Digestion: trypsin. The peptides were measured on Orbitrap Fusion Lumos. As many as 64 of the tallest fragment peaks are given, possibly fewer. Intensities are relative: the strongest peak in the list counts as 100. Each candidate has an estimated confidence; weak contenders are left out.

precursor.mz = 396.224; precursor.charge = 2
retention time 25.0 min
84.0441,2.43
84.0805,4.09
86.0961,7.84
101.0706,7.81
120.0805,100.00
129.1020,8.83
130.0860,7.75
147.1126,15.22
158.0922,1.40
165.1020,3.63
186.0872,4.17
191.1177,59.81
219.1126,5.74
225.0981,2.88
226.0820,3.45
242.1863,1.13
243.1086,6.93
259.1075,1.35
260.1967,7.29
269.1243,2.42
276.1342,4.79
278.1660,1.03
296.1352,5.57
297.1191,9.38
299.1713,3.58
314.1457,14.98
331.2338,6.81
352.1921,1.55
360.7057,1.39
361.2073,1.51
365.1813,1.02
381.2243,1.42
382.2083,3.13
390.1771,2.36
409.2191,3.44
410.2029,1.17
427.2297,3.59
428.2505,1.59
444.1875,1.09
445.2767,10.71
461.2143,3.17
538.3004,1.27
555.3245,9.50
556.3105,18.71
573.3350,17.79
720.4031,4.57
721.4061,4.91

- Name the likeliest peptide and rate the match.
  AFQNALK (prob. 99%)

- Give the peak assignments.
  84.0441: immonium Q-NH3
84.0805: immonium K-NH3
86.0961: immonium L/I
101.0706: immonium Q
120.0805: immonium F
129.1020: y1-H2O
130.0860: y1-NH3
147.1126: y1
158.0922: int. NA-CO
186.0872: int. NA
191.1177: a2
219.1126: b2
242.1863: y2-H2O
243.1086: int. QN
260.1967: y2
276.1342: int. FQ
299.1713: int. NAL
314.1457: int. QNA
331.2338: y3
352.1921: y6-NH3++
360.7057: y6++
390.1771: int. FQN
427.2297: int. QNAL
428.2505: y4-NH3
444.1875: b4-NH3
445.2767: y4
461.2143: b4
556.3105: y5-NH3
573.3350: y5
720.4031: y6

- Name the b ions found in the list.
  b2 and b4.